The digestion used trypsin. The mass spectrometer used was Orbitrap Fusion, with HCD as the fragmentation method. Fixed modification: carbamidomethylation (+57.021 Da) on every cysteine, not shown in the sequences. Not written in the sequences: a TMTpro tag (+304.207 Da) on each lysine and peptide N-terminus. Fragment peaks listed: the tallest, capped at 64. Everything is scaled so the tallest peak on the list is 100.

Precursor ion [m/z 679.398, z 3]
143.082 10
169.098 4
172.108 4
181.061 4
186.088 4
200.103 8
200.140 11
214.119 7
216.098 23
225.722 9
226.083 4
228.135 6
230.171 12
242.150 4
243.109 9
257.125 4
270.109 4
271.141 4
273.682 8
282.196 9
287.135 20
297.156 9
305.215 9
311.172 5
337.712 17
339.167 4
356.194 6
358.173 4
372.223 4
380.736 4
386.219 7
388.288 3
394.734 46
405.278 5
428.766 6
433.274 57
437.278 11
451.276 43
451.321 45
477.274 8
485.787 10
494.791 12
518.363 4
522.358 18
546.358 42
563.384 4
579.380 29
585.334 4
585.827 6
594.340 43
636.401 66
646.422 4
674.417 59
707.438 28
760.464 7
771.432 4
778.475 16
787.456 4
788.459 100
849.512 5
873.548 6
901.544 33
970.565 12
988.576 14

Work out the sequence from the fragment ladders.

The 3+ precursor at m/z 679.398 corresponds to a neutral mass of 2035.172 Da.

y series, C-terminal residue first, counted from water plus a proton (19.018):
y1 451.321: +432.303 = K(+304.21)
y2 522.358: +71.037 = A
y3 579.380: +57.022 = G
y4 636.401: +57.021 = G
y5 707.438: +71.037 = A
y6 778.475: +71.037 = A
y7 849.512: +71.037 = A
Last y -> MH+ (whole peptide): 1186.67 = a stretch that the mass alone does not identify

Take a proton (1.007) as the start and read the b series from the N-terminus:
b1 433.274: +432.267 = Q with the terminal +304.21
b2 546.358: +113.084 = L/I
b3 674.417: +128.059 = Q
b4 788.459: +114.042 = N
b5 901.544: +113.085 = L/I
b6 988.576: +87.032 = S

Given the precursor mass, the b ion at 988.576 and the y ion at 849.512 break bonds that are 199.10 apart: a gap (could be A + Q, in either order)

Partial sequence: QLQNLS[199.10 Da]AAAGGAK. Read L as L or I.

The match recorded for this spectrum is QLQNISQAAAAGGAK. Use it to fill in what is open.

Gap 199.10 -> QA (199.096)
The whole peptide comes to 2035.167 Da, against 2035.172 measured.

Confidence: 99%
Peaks accounted for: 143.082 = AA internal; 172.108 = QA-CO internal; 186.088 = AGG internal; 200.103 = QA internal; 200.140 = NI-CO internal; 214.119 = AAA internal; 216.098 = SQ internal; 228.135 = NI internal; 242.150 = LQ internal; 243.109 = QN internal; 257.125 = AAGG internal; 271.141 = QAA internal; 287.135 = SQA internal; 305.215 = cleaved tag; 356.194 = LQN internal; 358.173 = SQAA internal; 405.278 = a1; 433.274 = b1; 451.321 = y1; 518.363 = a2; 522.358 = y2; 546.358 = b2; 579.380 = y3; 636.401 = y4; 646.422 = a3; 674.417 = b3; 707.438 = y5; 760.464 = a4; 771.432 = b4-NH3; 778.475 = y6; 788.459 = b4; 849.512 = y7; 873.548 = a5; 901.544 = b5; 970.565 = b6-H2O; 988.576 = b6